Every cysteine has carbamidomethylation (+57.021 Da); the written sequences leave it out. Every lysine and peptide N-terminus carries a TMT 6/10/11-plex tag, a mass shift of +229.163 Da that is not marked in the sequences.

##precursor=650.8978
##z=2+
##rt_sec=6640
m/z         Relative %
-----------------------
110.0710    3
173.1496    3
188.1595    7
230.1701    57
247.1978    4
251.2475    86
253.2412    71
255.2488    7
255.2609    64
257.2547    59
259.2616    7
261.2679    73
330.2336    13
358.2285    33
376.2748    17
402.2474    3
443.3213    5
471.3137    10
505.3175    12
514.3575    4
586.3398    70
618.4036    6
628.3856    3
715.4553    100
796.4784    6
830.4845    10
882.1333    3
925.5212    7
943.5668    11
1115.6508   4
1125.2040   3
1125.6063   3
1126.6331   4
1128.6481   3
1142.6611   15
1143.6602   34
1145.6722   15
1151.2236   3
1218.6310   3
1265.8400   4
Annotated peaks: 230.1701 (intact tag), 330.2336 (a1), 358.2285 (b1), 376.2748 (y1), 443.3213 (a2), 471.3137 (b2), 505.3175 (y2), 586.3398 (b3), 618.4036 (y3), 715.4553 (y4), 796.4784 (b5), 830.4845 (y5), 925.5212 (b6), 943.5668 (y6)
Shortlist: {"QLDPLEK": 0.99}
Modifications: only the fixed ones; Molecular formula: C53[13C]8H103N11[15N]2O17; Theoretical neutral mass: 1299.7804 Da; Error: +0.5 ppm; Bond coverage: 6 of 6; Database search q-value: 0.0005; Protein: Obg-like ATPase 1 (MGAL_10B076908, A0A8B6FBK7); Location: 129-135

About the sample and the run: Origin (species): Mytilus galloprovincialis. Experimental condition: run type: fraction series; material: gills; mixed conditions: control, solvent control (acetone) and TDCPP 10 µg/L at 7 and 28 days; extract: high pH reversed-phase peptide fraction; fraction: fraction 4. Enzyme used for proteolysis: trypsin. Spectra from LTQ Orbitrap Elite.